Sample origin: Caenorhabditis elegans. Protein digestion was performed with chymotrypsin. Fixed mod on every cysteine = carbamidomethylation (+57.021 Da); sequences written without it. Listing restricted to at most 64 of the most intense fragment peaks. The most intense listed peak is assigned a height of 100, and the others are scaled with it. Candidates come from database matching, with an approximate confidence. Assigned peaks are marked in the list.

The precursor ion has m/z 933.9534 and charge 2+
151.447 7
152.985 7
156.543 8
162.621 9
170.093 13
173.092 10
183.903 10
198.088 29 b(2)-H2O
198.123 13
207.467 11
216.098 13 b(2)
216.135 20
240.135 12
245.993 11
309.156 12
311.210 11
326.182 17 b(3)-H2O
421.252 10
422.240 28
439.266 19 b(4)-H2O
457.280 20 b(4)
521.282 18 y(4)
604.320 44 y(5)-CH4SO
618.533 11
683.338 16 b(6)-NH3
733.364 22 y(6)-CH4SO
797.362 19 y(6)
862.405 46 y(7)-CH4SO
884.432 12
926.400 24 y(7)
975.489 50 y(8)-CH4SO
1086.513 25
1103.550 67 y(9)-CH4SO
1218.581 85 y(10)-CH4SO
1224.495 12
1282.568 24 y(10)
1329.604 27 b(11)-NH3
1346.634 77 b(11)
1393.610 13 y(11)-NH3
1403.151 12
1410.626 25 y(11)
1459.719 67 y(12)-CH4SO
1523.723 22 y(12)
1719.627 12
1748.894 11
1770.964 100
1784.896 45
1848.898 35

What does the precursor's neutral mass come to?
Mass (neutral) 1865.892 Da, computed as (m/z − 1.00728) × 2.

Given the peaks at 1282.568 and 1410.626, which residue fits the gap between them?
The distance between the peaks is 128.058, which fits the residue mass of glutamine (Q), 128.059.

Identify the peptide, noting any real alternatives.
QSKLQDQIEEM(ox)RAQF (near certain, 99%)